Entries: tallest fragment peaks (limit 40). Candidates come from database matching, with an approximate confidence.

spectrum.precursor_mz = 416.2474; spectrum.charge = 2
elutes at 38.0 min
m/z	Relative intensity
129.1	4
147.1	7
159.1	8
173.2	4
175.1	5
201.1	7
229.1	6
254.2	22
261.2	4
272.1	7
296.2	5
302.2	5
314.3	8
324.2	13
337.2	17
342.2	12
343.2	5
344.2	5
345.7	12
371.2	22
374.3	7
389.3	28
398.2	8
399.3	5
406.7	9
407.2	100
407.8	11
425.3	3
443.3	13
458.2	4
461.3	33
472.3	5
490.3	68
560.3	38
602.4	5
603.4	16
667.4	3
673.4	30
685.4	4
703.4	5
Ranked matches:
1) GTLVSINK, very strong, 99%
Modifications: none
Molecular formula: C36H66N10O12
Precursor mass error: -7.1 ppm
Explained intensity: 56%
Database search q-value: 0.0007
Protein match: PH domain-containing protein (AB1Y20_021745, A0AB34JLH7)
Protein positions: 79-86
Species: Prymnesium parvum
Neutral mass: 830.480 Da
Assigned peaks: y1-H2O 129.1, y1 147.1, b2 159.1, b3-H2O 254.2, y2 261.2, b3 272.1, y6^2 337.2, b4 371.2, y3 374.3, precursor-H2O^2 407.2, y4-H2O 443.3, b5 458.2, y4 461.3, y5 560.3, b7-H2O 667.4, y6 673.4, b7 685.4

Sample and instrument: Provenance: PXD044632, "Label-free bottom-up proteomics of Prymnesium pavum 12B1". Sample: Prymnesium parvum. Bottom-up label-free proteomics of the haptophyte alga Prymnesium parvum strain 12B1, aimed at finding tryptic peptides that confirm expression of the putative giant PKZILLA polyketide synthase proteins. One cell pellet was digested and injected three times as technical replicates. Protein cleavage by trypsin. Spectra were acquired by CID fragmentation; the instrument was Orbitrap Fusion. Fragment masses are of low resolution, good to about 0.5 m/z.